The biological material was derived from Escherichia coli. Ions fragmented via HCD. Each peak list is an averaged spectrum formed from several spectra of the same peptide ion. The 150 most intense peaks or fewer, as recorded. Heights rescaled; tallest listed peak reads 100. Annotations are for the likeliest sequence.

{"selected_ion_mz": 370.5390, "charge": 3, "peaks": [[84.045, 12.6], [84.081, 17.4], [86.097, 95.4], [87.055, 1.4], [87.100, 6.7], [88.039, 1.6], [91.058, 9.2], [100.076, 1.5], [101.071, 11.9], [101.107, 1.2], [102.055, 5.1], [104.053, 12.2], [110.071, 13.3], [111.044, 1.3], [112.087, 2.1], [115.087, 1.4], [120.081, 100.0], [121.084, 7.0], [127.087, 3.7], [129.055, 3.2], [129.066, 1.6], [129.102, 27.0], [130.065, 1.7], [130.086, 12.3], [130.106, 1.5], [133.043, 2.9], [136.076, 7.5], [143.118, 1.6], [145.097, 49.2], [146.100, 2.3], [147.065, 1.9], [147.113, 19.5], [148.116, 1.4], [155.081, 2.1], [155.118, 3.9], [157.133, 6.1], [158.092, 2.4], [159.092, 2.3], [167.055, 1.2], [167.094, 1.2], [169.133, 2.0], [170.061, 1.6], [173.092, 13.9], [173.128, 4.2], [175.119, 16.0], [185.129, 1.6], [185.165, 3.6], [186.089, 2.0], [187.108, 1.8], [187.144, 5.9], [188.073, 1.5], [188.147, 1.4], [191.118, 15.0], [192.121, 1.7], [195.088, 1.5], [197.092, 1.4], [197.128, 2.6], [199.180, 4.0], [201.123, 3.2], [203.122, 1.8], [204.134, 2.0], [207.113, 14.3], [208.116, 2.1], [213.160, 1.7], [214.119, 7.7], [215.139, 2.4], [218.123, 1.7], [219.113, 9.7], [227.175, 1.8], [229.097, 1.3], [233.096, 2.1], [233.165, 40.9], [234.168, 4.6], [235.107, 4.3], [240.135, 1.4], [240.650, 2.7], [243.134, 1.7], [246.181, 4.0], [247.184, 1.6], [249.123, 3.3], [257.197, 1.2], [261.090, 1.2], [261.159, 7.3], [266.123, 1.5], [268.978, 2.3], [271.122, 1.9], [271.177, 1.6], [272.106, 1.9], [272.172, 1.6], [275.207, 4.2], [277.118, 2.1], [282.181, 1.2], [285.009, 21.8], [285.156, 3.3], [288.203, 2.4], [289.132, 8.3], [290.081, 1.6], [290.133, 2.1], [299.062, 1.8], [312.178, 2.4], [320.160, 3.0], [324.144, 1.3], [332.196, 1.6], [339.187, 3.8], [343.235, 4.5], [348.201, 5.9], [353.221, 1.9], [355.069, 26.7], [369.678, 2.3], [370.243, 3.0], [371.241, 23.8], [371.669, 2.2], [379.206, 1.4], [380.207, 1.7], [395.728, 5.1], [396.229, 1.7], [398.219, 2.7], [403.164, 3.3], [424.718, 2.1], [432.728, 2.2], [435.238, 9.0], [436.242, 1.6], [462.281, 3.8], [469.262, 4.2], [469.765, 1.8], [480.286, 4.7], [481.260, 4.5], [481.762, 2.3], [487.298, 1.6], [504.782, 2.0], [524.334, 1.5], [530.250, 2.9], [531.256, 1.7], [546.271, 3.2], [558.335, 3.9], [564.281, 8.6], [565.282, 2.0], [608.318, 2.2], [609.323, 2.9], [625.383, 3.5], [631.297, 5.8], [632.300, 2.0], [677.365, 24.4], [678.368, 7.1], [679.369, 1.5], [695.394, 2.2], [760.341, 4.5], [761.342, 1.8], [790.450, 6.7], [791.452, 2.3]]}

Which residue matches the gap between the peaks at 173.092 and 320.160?
The interval measures 147.068 and matches phenylalanine (F), residue mass 147.068.

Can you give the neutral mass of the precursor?
The value is 1108.595 Da, the product of (m/z − 1.00728) and 3.

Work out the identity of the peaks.
120.081 → immonium F
86.097 → immonium L/I
145.097 → a2
233.165 → FI-CO internal
129.102 → y1-H2O
677.365 → y5
147.113 → y1
84.081 → immonium K-NH3
191.118 → AF-CO internal
173.092 → b2
84.045 → immonium E-H2O
130.086 → y1-NH3
219.113 → AF internal
435.238 → y3
564.281 → y4
289.132 → C[Carbamidomethyl]K internal
261.159 → FI internal
678.368 → y5+i
121.084 → immonium F+i
87.100 → immonium L/I+i
790.450 → y6
102.055 → immonium E
395.728 → y6²⁺
234.168 → FI-CO internal+i
469.262 → y7²⁺
275.207 → y2
199.180 → IL-CO internal
339.187 → y5²⁺
403.164 → LEC[Carbamidomethyl] internal
546.271 → y4-H2O
320.160 → b3
133.043 → immonium C(cam)
215.139 → LE-CO internal
146.100 → a2+i
791.452 → y6+i
290.133 → C[Carbamidomethyl]K internal+i
155.081 → b2-H2O
565.282 → y4+i
504.782 → y8²⁺
227.175 → IL internal
469.765 → y7²⁺+i
218.123 → y3²⁺
396.229 → y6²⁺+i
243.134 → LE internal
531.256 → LEC[Carbamidomethyl]K internal
192.121 → AF-CO internal+i
290.081 → EC[Carbamidomethyl] internal
436.242 → y3+i
332.196 → AFI internal
679.369 → y5+2i
130.106 → y1-H2O+i
148.116 → y1+i
101.107 → immonium K
257.197 → y2-H2O

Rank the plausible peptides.
TAFILEC[Carbamidomethyl]KK
ID confidence: confident, 99%